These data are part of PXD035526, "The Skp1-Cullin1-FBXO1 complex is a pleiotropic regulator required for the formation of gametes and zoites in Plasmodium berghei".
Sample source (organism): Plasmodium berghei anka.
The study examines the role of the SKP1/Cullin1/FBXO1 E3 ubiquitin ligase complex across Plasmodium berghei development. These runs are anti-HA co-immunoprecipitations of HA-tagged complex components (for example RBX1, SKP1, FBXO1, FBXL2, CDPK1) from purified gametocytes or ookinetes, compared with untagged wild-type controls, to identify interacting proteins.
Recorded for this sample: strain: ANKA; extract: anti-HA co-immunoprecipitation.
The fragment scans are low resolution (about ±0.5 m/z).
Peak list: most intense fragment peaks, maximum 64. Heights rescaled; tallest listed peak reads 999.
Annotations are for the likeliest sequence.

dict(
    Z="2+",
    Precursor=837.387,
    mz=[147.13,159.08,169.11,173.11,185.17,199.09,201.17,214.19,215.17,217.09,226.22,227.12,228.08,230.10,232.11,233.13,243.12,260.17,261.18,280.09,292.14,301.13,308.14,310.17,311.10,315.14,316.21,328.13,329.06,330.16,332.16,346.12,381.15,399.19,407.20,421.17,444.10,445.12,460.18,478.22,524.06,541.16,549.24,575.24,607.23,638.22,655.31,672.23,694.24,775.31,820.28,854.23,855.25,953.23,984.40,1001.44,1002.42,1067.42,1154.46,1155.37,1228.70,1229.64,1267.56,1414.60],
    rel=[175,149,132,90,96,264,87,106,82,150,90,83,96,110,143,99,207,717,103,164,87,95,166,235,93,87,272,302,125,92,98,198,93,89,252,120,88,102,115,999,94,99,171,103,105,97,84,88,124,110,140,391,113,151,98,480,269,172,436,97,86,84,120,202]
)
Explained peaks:
147.13: y(1) +K
310.17: y(2) +Y
381.15: y(3) +A
478.22: y(4) +P
694.24: y(6) +SE
854.23: y(7) +C[+57.0215]
953.23: y(8) +V
1154.46: y(10) +SN
1267.56: y(11) +L
1414.60: y(12) +F
260.17: b(2) +VC[+57.0215]
407.20: b(3) +F
820.28: b(7)
292.14: y(2)-H2O
460.18: y(4)-H2O
232.11: a(2)
607.23: y(5) or b(5)
1067.42: y(9) or b(9)
855.25: y(7) 13C
1155.37: y(10) 13C
Top hit: VC[+57.0215]FLSNVC[+57.0215]SEPAYK
P(correct): 99%
Modifications: carbamidomethylation on C2 and carbamidomethylation on C8; Molecular formula: C73H112N18O23S2; Theoretical neutral mass: 1672.7589 Da; Matched intensity: 45%; Bonds covered: 10 of 13; Measured neutral mass: 1672.759 Da